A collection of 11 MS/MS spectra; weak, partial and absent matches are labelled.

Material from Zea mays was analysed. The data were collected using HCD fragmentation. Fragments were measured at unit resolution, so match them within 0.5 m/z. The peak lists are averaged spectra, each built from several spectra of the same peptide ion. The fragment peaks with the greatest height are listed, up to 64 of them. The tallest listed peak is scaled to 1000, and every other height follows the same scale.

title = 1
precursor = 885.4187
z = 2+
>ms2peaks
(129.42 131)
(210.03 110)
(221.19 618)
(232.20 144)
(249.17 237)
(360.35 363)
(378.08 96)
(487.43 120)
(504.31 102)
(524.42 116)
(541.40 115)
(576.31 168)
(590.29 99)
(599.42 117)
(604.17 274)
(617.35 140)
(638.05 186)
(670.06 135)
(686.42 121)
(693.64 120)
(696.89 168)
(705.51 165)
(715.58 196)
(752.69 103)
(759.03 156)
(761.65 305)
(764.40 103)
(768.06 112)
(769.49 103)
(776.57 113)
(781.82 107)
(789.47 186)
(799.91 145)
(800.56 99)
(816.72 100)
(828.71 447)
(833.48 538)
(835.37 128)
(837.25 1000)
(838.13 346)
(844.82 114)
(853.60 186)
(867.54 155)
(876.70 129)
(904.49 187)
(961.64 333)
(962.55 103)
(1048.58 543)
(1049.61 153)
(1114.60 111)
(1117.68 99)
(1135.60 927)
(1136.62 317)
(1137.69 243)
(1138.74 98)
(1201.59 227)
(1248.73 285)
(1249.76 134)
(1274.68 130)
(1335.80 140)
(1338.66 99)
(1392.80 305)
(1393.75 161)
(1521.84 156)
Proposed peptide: TFEGSLSSGAGAETDGRK
Estimated probability: 99%
Bond coverage: 13 of 17; Order not fixed by the main ion series: T1-F2, T14-D15, G16-K18
Ion assignments: y3+ at 360.35 | y5+ at 576.31 | y6+ at 705.51 | y7+ at 776.57 | y8+ at 833.48 | y9+ at 904.49 | y10+ at 961.64 | y11+ at 1048.58 | y12+ at 1135.60 | y13+ at 1248.73 | y14+ at 1335.80 | y15+ at 1392.80 | y15++ at 696.89 | y16+ at 1521.84 | y16++ at 761.65 | b2+ at 249.17 | b2-NH3+ at 232.20 | b5-H2O+ at 504.31 | b6-H2O+ at 617.35 | a2+ at 221.19 | p-H2O++ at 876.70 | y10+ isotope at 962.55 | y11+ isotope at 1049.61 | y12+ isotope at 1136.62 | y13+ isotope at 1249.76 | y15+ isotope at 1393.75

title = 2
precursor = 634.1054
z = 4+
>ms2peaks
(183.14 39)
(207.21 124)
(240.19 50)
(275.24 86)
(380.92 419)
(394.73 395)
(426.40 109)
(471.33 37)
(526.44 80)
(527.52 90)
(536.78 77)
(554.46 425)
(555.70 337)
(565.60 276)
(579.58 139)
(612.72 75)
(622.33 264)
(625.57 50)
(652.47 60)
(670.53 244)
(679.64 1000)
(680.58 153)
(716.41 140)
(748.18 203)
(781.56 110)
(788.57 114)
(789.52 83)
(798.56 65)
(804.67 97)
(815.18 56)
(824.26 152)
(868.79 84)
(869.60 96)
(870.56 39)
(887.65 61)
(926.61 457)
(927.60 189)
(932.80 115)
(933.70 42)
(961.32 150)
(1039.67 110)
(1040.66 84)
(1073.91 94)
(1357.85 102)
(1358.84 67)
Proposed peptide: RIGVQPHVIELDHLGAQGPQIQK
Estimated probability: 99%
Bond coverage: 14 of 22; Order not fixed by the main ion series: R1-V4, P6-H7, I9-E10, L11-D12, P19-Q20, Q22-K23
Ion assignments: y2+ at 275.24 | y6+ at 670.53 | y7+ at 798.56 | y8+ at 869.60 | y9+ at 926.61 | y10+ at 1039.67 | b4+ at 426.40 | b5+ at 554.46 | b7+ at 788.57 | b7++ at 394.73 | b8+ at 887.65 | b10++ at 565.60 | b12+ at 1357.85 | b12++ at 679.64 | b13++ at 748.18 | b14++ at 804.67 | b14+++ at 536.78 | b16++ at 868.79 | b16+++ at 579.58 | b17++ at 932.80 | b18++ at 961.32 | b20++ at 1073.91 | b20+++ at 716.41 | y6-H2O+ at 652.47 | y7-NH3+ at 781.56 | y15-H2O++ at 815.18 | a5+ at 526.44 | b17+++ or b11++ at 622.33 | y15++ or b15-H2O++ at 824.26 | y9+ isotope at 927.60 | y10+ isotope at 1040.66 | b12+ isotope at 1358.84

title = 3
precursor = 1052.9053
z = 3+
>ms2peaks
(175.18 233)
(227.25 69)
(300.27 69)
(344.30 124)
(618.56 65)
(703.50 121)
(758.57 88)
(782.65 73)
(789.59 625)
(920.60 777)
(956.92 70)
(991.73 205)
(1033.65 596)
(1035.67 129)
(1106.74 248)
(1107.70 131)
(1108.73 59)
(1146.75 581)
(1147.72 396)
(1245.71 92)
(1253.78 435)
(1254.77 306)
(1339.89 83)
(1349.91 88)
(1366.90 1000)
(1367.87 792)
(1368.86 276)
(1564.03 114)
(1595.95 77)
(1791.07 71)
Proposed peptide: TVLLVTHQVDFLPVFDSVLLMSDGEIIR
Estimated probability: 90%
Bond coverage: 10 of 27; Order not fixed by the main ion series: T1-V9, P13-S17, S22-I27
Ion assignments: y1+ at 175.18 | y7+ at 789.59 | y8+ at 920.60 | y9+ at 1033.65 | y10+ at 1146.75 | y11+ at 1245.71 | y16+ at 1791.07 | b9+ at 991.73 | b10+ at 1106.74 | b11+ at 1253.78 | b12+ at 1366.90 | b17++ at 956.92 | b11-H2O++ at 618.56 | b12-NH3+ at 1349.91 | b10+ isotope at 1107.70 | y10+ isotope at 1147.72 | b11+ isotope at 1254.77 | b12+ isotope at 1367.87

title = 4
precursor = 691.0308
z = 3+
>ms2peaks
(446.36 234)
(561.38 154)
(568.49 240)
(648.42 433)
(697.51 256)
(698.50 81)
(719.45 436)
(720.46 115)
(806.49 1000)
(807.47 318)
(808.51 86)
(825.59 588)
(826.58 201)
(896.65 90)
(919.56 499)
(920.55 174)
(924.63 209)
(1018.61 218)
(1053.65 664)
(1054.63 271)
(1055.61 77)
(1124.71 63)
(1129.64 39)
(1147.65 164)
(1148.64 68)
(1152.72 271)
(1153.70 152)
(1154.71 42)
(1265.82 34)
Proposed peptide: RQLGLEQVEVLSASDEAAR
Estimated probability: 99%
Bond coverage: 11 of 18; Order not fixed by the main ion series: R1-L5, E16-R19
Ion assignments: y4+ at 446.36 | y5+ at 561.38 | y6+ at 648.42 | y7+ at 719.45 | y8+ at 806.49 | y9+ at 919.56 | y10+ at 1018.61 | y11+ at 1147.65 | b5+ at 568.49 | b6+ at 697.51 | b7+ at 825.59 | b8+ at 924.63 | b9+ at 1053.65 | b10+ at 1152.72 | b11+ at 1265.82 | y11-H2O+ at 1129.64 | a8+ at 896.65 | a10+ at 1124.71 | b6+ isotope at 698.50 | y7+ isotope at 720.46 | y8+ isotope at 807.47 | b7+ isotope at 826.58 | y9+ isotope at 920.55 | b9+ isotope at 1054.63 | y11+ isotope at 1148.64 | b10+ isotope at 1153.70

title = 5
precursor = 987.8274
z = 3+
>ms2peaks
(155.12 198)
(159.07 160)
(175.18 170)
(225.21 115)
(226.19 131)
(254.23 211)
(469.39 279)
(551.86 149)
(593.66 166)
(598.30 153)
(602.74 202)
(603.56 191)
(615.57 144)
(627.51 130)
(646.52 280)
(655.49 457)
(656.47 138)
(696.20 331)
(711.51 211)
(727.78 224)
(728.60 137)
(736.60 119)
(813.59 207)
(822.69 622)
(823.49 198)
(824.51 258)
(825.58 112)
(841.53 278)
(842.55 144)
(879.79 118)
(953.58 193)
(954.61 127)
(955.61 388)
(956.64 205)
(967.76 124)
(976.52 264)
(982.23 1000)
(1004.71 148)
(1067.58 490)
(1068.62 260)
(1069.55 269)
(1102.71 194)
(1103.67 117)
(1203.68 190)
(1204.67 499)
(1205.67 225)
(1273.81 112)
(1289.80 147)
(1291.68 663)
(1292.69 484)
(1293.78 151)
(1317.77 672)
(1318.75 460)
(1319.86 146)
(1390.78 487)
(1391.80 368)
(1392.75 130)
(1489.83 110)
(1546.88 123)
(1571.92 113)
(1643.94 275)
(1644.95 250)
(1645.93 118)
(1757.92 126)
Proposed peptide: RNLTGIWNFTN[Deamidated]PGVVSHNEILEMYR
Estimated probability: 99%
Bond coverage: 19 of 24; Order not fixed by the main ion series: R1-L3, T4-I6, M23-Y24
Ion assignments: y1+ at 175.18 | y3+ at 469.39 | y4+ at 598.30 | y5+ at 711.51 | y6+ at 824.51 | y7+ at 953.58 | y8+ at 1067.58 | y9+ at 1204.67 | y10+ at 1291.68 | y10++ at 646.52 | y11+ at 1390.78 | y11++ at 696.20 | y12+ at 1489.83 | y13+ at 1546.88 | y14+ at 1643.94 | y14++ at 822.69 | y22++ at 1289.80 | b6+ at 655.49 | b7+ at 841.53 | b8+ at 955.61 | b9+ at 1102.71 | b9++ at 551.86 | b10+ at 1203.68 | b14+ at 1571.92 | b16+ at 1757.92 | b16++ at 879.79 | b19++ at 1069.55 | y12-H2O++ at 736.60 | b2-NH3+ at 254.23 | a6+ at 627.51 | b10++ or y9++ at 602.74 | a7+ or y14-H2O++ at 813.59 | p-H2O+++ at 982.23 | imm. W at 159.07 | b6+ isotope at 656.47 | y6+ isotope at 825.58 | b7+ isotope at 842.55 | y7+ isotope at 954.61 | b8+ isotope at 956.64 | y8+ isotope at 1068.62 | b9+ isotope at 1103.67 | y9+ isotope at 1205.67 | y10+ isotope at 1292.69 | y11+ isotope at 1391.80 | y14+ isotope at 1644.95

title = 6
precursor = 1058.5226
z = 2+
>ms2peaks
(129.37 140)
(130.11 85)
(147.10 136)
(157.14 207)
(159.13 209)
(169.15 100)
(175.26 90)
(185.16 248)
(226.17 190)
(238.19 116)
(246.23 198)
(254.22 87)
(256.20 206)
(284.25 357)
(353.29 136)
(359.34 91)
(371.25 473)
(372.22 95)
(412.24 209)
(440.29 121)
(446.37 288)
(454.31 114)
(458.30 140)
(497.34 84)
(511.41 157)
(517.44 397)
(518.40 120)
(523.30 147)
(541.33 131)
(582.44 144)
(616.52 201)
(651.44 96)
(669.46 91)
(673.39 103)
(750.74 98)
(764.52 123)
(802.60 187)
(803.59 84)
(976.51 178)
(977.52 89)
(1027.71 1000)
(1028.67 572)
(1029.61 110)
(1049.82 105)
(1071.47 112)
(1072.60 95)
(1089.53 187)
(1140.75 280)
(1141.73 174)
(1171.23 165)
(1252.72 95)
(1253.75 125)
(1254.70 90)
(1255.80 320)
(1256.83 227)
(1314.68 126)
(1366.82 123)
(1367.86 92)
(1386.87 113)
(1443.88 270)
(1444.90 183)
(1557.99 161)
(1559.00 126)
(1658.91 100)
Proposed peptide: SPADSTNGMDLPQWVASIVK
Estimated probability: 99%
Bond coverage: 17 of 19; Order not fixed by the main ion series: S1-P2, P12-Q13
Ion assignments: y1+ at 147.10 | y2+ at 246.23 | y3+ at 359.34 | y4+ at 446.37 | y5+ at 517.44 | y6+ at 616.52 | y7+ at 802.60 | y9+ at 1027.71 | y10+ at 1140.75 | y11+ at 1255.80 | y12+ at 1386.87 | y13+ at 1443.88 | y14+ at 1557.99 | y15+ at 1658.91 | b2+ at 185.16 | b3+ at 256.20 | b4+ at 371.25 | b5+ at 458.30 | b7+ at 673.39 | b10+ at 976.51 | b11+ at 1089.53 | b13+ at 1314.68 | y1-NH3+ at 130.11 | b3-H2O+ at 238.19 | b4-H2O+ at 353.29 | b5-H2O+ at 440.29 | b6-H2O+ at 541.33 | b11-H2O+ at 1071.47 | a2+ at 157.14 | p-H2O++ at 1049.82 | imm. W at 159.13 | b4+ isotope at 372.22 | y5+ isotope at 518.40 | y7+ isotope at 803.59 | b10+ isotope at 977.52 | y9+ isotope at 1028.67 | b11-H2O+ isotope at 1072.60 | y10+ isotope at 1141.73 | y11+ isotope at 1256.83 | y13+ isotope at 1444.90 | y14+ isotope at 1559.00

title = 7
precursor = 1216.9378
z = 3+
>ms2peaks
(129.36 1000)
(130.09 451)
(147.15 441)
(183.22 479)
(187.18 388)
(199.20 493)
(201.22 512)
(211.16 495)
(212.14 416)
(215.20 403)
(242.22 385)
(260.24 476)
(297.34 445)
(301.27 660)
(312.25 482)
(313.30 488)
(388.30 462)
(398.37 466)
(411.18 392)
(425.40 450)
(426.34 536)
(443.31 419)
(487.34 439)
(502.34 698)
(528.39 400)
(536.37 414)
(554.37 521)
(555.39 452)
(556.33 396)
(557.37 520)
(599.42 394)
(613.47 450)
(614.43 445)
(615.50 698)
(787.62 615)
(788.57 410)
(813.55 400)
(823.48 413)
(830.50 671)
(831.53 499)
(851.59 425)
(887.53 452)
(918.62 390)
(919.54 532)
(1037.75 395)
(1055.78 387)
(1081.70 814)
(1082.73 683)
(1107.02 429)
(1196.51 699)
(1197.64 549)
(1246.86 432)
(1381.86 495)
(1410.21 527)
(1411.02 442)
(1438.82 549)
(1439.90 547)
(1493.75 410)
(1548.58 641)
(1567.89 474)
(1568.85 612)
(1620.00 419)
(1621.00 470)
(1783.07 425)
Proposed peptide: TPGGIQFEGPGSDAKPITLTIEN[Deamidated]QDYMGDIEILK
Estimated probability: 55%
Lower-ranked matches: TPGGIQFEGPGSDAKPITLTIENQ[Deamidated]DYMGDIEILK (45%)
Same sequence; the site is what is uncertain.
Ion assignments (first sequence): y1+ at 147.15 | y2+ at 260.24 | y4+ at 502.34 | y5+ at 615.50 | y7+ at 787.62 | y8+ at 918.62 | y9+ at 1081.70 | y13+ at 1568.85 | y15+ at 1783.07 | y18++ at 1055.78 | y25++ at 1381.86 | y26++ at 1410.21 | y28++ at 1548.58 | b2+ at 199.20 | b4+ at 313.30 | b5+ at 426.34 | b6+ at 554.37 | b8+ at 830.50 | b9+ at 887.53 | b6-H2O+ at 536.37 | y9+ isotope at 1082.73

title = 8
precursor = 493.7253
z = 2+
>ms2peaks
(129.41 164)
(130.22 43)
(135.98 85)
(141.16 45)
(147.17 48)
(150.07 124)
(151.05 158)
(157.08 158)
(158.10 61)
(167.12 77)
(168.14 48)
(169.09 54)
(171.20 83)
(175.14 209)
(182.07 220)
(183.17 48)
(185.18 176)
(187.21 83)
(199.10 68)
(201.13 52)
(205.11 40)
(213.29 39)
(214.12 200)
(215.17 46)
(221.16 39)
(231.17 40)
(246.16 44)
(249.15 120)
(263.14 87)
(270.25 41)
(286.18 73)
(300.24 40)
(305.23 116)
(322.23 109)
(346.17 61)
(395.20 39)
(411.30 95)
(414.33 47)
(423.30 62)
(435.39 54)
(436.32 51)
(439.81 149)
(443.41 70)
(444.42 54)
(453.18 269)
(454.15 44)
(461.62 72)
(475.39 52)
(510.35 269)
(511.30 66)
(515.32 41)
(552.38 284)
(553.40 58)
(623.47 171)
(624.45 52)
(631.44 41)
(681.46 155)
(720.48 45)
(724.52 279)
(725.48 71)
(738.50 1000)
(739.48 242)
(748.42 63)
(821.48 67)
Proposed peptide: TM[Oxidation]GEVMFR
Estimated probability: 99%
Bond coverage: 6 of 7; Order not fixed by the main ion series: T1-M2
Ion assignments: y1+ at 175.14 | y2+ at 322.23 | y3+ at 453.18 | y4+ at 552.38 | y5+ at 681.46 | y6+ at 738.50 | b2+ at 249.15 | y1-H2O+ at 157.08 | y2-NH3+ at 305.23 | y6-H2O+ at 720.48 | b2-H2O+ at 231.17 | a2+ at 221.16 | y3+ isotope at 454.15 | y4+ isotope at 553.40 | y6+ isotope at 739.48

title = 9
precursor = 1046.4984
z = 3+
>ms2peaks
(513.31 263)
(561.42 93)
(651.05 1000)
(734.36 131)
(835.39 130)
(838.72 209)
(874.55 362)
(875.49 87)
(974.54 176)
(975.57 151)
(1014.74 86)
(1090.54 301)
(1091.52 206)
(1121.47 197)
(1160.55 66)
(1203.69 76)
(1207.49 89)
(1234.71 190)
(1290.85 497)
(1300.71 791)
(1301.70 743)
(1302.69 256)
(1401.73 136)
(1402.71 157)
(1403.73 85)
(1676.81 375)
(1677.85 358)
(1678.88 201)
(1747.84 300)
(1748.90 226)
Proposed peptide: VIETDPAEYC[Carbamidomethyl]IVAPDTEIFC[Carbamidomethyl]DGEPIKR
Estimated probability: 90%
Bond coverage: 7 of 26; Order not fixed by the main ion series: V1-D5, P6-V12, P14-E17, C20-E23, P24-R27
Ion assignments: y4+ at 513.31 | y8+ at 974.54 | y9+ at 1121.47 | y9++ at 561.42 | y10+ at 1234.71 | y14+ at 1676.81 | y14++ at 838.72 | y15+ at 1747.84 | y15++ at 874.55 | y22++ at 1290.85 | b10-H2O+ at 1160.55 | y14+ isotope at 1677.85 | y15+ isotope at 1748.90

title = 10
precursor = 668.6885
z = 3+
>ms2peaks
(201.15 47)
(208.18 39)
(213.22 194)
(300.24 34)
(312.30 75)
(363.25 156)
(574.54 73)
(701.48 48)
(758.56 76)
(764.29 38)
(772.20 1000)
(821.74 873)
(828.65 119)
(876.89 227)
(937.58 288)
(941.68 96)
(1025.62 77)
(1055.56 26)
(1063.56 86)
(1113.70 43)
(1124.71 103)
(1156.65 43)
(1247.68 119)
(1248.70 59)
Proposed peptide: SFQVTGDRGDLALAADIVR
Estimated probability: 90%
Bond coverage: 6 of 18; Order not fixed by the main ion series: S1-Q3, T5-R8, G9-D10, L13-R19
Ion assignments: y8+ at 828.65 | y9+ at 941.68 | y11+ at 1113.70 | y15++ at 772.20 | y16++ at 821.74 | b3+ at 363.25 | b10+ at 1063.56 | b12+ at 1247.68 | y17-H2O++ or y17-NH3++ at 876.89 | b12+ isotope at 1248.70

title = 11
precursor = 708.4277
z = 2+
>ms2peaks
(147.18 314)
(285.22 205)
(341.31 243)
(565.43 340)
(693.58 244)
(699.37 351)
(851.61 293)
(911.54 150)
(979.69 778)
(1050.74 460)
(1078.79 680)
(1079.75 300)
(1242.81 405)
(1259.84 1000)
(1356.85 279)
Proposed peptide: RQLLNILGAVYR
Estimated probability: 90%
Bond coverage: 5 of 11; Order not fixed by the main ion series: L3-L7, G8-A9, Y11-R12
Ion assignments: y5+ at 565.43 | y11+ at 1259.84 | b2+ at 285.22 | b7+ at 851.61 | b9+ at 979.69 | b10+ at 1078.79 | y11-NH3+ at 1242.81 | a10+ at 1050.74 | p-H2O++ at 699.37 | b10+ isotope at 1079.75